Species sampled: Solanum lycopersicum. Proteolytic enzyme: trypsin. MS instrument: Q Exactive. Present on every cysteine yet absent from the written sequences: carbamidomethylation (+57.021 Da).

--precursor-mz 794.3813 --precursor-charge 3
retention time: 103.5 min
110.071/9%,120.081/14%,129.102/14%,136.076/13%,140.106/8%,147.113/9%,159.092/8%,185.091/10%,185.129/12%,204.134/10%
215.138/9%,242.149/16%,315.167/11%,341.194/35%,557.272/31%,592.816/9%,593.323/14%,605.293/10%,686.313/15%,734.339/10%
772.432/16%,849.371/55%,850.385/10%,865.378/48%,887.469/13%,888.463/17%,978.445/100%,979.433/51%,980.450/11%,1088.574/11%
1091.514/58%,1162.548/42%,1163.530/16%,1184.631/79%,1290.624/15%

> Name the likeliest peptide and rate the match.
- DFDKVEMILQALEYESEHGK 99%

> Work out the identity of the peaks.
110.071 is imm(H), 120.081 is imm(F), 129.102 is y1-H2O, 136.076 is imm(Y), 147.113 is y1, 185.129 is int. AL, 204.134 is y2, 242.149 is int. LQ, 341.194 is y3, 557.272 is y5, 605.293 is b5, 686.313 is y6, 734.339 is b6, 849.371 is y7, 865.378 is b7, 978.445 is b8, 1091.514 is y9, 1162.548 is y10, 1290.624 is b11

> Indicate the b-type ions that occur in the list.
b5, b6, b7, b8 and b11.

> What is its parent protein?
5'-deoxynucleotidase (LOC101246425, A0A3Q7GEZ1), residues 212 to 231.

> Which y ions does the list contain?
y1, y2, y3, y5, y6, y7, y9 and y10.

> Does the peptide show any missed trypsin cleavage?
Missed cleavage count: 1; located after K4.